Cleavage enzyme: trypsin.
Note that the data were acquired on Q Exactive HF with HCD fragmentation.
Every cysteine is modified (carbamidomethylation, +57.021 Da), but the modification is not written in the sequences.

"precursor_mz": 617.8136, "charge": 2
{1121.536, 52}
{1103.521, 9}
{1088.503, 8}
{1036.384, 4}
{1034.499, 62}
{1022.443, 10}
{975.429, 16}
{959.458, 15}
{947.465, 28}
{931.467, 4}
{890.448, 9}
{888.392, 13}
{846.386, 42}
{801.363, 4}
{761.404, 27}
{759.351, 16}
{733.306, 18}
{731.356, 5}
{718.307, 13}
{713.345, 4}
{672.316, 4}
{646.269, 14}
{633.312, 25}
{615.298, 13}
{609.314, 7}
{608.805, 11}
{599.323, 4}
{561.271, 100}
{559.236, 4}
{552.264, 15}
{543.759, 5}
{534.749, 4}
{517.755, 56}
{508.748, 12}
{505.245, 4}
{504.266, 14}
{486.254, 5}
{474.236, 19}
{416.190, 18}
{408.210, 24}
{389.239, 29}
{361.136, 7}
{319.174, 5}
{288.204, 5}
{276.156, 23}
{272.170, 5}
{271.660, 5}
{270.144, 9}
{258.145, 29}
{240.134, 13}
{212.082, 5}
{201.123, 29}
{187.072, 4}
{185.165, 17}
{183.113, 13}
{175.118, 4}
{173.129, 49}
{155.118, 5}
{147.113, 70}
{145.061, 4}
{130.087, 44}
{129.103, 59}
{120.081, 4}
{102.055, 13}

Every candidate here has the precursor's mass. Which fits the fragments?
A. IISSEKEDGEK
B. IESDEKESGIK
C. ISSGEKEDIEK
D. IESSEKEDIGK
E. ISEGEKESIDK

The peptide is ISSGEKEDIEK (C).

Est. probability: 99%
Labelled peaks: y1 147.113, y2 276.156, y3 389.239, y4 504.266, y5 633.312, y6 761.404, y7 890.448, y8 947.465, y8 2+ 474.236, y9 1034.499, y9 2+ 517.755, y10 1121.536, y10 2+ 561.271, b2 201.123, b7 731.356, b8 846.386, b9 959.458, b10 1088.503, y1-H2O 129.103, y1-NH3 130.087, y2-H2O 258.145, y4-H2O 486.254, y5-H2O 615.298, y9-H2O 2+ 508.748, y10-H2O 1103.521, y10-H2O 2+ 552.264, b2-H2O 183.113, b3-H2O 270.144, b7-H2O 713.345, a2 173.129, a9 931.467, precursor-H2O 2+ 608.805, internal-SG 145.061, internal-GE 187.072, internal-SSGE 361.136, imm E 102.055